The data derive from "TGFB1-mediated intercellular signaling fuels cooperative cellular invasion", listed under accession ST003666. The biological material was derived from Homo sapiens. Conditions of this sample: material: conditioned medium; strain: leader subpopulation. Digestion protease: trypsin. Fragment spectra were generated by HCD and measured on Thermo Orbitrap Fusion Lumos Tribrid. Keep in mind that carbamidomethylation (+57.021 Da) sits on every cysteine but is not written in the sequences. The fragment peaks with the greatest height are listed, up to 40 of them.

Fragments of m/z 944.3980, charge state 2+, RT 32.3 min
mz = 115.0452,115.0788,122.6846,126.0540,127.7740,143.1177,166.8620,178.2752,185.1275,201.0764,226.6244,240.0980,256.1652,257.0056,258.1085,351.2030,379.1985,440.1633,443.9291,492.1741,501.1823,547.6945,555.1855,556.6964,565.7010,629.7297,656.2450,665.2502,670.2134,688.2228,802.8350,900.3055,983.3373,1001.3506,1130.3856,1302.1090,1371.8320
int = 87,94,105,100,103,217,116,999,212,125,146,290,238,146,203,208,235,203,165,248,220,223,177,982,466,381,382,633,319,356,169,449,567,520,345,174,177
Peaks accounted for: 256.1652 internal AAL | 440.1633 b4-H2O+ | 555.1855 b5-H2O+ | 670.2134 b6-H2O+ | 688.2228 b6+ | 900.3055 b8+ | 983.3373 b9-H2O+ | 1001.3506 b9+ | 1130.3856 b10+
Call: EPACDDPDTEQAALAAVD
Probability: 60%
Close rivals: another sequence or form [40%]
Precursor neutral mass: 1886.781 Da